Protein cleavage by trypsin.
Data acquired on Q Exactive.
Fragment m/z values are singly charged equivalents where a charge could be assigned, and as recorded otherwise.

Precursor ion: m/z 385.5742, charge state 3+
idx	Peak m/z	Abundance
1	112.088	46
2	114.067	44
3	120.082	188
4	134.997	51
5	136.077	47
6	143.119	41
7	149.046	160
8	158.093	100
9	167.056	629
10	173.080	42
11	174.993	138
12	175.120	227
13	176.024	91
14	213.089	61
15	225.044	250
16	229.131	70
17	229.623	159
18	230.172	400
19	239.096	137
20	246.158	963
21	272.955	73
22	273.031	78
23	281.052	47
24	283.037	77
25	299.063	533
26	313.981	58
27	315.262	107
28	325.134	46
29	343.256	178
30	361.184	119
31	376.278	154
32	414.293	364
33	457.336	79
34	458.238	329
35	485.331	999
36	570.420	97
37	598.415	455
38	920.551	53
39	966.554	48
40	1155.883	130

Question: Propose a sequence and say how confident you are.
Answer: (tmt)-IAALVPDAR
Estimated probability: 0.99

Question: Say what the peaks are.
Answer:
485.331,b3
246.158,y2
598.415,b4
230.172,tag ion
414.293,b2
458.238,y4
175.120,y1
343.256,b1
229.623,y4^2
361.184,y3
315.262,a1
158.093,y1-NH3
570.420,a4
457.336,a3
229.131,y2-NH3
213.089,internal PD
112.088,imm. R-NH3

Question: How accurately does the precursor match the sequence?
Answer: The theoretical value, m/z 385.5747, yields a relative error of -1.2 ppm.

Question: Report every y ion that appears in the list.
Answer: y1, y2, y3 and y4.

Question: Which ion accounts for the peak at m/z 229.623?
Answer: That's y4^2 at m/z 229.623, in other words the last 4 residues (PDAR), charge 2+.